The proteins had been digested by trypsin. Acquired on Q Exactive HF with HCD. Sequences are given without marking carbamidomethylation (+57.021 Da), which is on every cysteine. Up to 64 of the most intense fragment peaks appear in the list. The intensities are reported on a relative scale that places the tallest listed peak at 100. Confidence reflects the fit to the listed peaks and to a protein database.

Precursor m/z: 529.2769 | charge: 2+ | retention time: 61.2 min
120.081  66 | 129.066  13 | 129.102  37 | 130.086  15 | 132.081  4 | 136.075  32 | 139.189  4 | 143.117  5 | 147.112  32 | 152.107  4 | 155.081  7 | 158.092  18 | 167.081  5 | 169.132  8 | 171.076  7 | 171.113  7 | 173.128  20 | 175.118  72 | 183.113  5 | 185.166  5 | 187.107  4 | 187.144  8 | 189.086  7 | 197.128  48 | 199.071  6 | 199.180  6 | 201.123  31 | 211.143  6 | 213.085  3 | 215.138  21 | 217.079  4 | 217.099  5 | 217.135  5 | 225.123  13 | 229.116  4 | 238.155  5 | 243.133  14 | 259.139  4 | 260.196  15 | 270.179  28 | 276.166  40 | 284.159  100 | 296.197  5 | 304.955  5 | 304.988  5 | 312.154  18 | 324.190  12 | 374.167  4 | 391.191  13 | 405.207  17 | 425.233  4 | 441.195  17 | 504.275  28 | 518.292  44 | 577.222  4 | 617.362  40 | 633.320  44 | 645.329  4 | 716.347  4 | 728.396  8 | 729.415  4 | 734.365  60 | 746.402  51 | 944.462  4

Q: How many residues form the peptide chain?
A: Length: 9 residues.

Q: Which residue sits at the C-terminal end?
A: That is arginine (R).

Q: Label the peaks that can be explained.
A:
m/z 175.118: y1
m/z 276.166: y2
m/z 405.207: y3
m/z 518.292: y4
m/z 633.320: y5
m/z 734.365: y6
m/z 225.123: b2
m/z 324.190: b3
m/z 425.233: b4
m/z 158.092: y1-NH3
m/z 259.139: y2-NH3
m/z 716.347: y6-H2O
m/z 197.128: a2
m/z 296.197: a3

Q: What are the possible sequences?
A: (pyro)-QLVTDLETR (99%)

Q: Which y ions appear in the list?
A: y1, y2, y3, y4, y5 and y6.